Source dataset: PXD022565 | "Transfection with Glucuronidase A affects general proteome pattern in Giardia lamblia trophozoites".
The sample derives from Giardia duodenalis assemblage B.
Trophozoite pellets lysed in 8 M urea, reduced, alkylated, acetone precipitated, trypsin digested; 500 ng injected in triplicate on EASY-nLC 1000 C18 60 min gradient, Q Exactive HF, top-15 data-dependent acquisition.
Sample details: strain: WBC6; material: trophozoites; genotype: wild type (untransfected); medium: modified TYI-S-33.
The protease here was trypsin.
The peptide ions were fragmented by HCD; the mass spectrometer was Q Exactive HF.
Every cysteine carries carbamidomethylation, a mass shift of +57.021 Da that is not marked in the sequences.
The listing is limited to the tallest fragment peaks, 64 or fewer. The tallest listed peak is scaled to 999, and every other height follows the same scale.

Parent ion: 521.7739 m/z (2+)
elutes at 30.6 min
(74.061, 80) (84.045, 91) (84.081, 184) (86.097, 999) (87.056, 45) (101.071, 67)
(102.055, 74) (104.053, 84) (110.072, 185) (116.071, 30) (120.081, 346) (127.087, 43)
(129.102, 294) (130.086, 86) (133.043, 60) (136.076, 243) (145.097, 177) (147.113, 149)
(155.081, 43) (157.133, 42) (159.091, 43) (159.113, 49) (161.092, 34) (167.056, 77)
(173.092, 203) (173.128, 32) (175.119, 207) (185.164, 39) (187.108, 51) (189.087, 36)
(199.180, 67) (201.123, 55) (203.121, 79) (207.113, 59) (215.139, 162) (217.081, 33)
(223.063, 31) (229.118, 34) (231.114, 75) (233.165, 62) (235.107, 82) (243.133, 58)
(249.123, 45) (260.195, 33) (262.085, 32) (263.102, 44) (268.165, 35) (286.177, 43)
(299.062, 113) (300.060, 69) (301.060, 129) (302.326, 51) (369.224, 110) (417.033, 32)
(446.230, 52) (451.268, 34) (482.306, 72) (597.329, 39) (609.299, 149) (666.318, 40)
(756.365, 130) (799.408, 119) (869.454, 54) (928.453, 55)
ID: VSVCDIPPR
Confidence in the match: probable, 85%
Competing matches: TALFYAAER at M+1, unlikely, 10%
Different peptides fit this precursor.
Mods: only the fixed ones | Chemical formula: C44H75N13O14S | Matched intensity: 26% | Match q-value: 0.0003 | Taxon: Giardia duodenalis | Precursor neutral mass: 1041.533 Da | Residues whose order the peaks leave open: V1-S2
Ions assigned (first sequence): 86.097 imm L/I, 133.043 imm C(cam), 159.113 a2, 175.119 y1, 187.108 b2, 268.165 b3-H2O, 286.177 b3, 369.224 y3, 482.306 y4, 597.329 y5